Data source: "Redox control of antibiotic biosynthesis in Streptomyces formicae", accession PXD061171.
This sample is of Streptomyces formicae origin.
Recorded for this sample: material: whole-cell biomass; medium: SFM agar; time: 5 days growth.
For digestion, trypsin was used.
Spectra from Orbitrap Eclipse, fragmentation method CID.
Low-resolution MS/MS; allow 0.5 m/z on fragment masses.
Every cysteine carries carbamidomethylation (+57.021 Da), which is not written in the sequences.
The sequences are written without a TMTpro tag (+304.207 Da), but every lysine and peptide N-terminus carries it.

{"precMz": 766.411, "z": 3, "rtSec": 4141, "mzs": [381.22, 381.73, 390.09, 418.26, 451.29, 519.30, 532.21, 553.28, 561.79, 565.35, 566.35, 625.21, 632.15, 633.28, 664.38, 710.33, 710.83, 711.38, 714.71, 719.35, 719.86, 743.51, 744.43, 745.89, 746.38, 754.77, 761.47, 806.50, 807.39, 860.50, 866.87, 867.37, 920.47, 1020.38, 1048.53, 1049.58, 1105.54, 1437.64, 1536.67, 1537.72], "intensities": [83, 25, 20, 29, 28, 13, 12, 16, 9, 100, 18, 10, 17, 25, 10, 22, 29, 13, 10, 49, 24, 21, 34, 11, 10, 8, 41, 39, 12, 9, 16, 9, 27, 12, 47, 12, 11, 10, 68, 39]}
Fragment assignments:
381.22	y4 2+
418.26	b1
451.29	y1
519.30	b2
553.28	b7 2+
565.35	y2
566.35	y2 iso1
625.21	y9 2+
633.28	b8 2+
664.38	y3
710.33	b10-H2O 2+
719.35	b10 2+
743.51	y4-H2O
744.43	y4-NH3
746.38	y11 2+
761.47	y4
806.50	b4
807.39	b4 iso1
860.50	y5
866.87	b13 2+
920.47	b5
1048.53	b6
1049.58	b6 iso1
1105.54	b7
1437.64	b10
1536.67	b11
1537.72	b11 iso1
Best hit: ITTWNQGCGDVPVNK
Probability: 99%
Modified residues: only the fixed ones
Elemental formula: C88[13C]14H163N23[15N]4O30S
Calculated mass: 2296.2131 Da
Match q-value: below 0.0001
From protein: phosphoserine phosphatase (KY5_1404c, A0A291Q491)
Location: 294-308
Precursor neutral mass: 2296.211 Da
Order taken from the database: T3-W4, G9-D10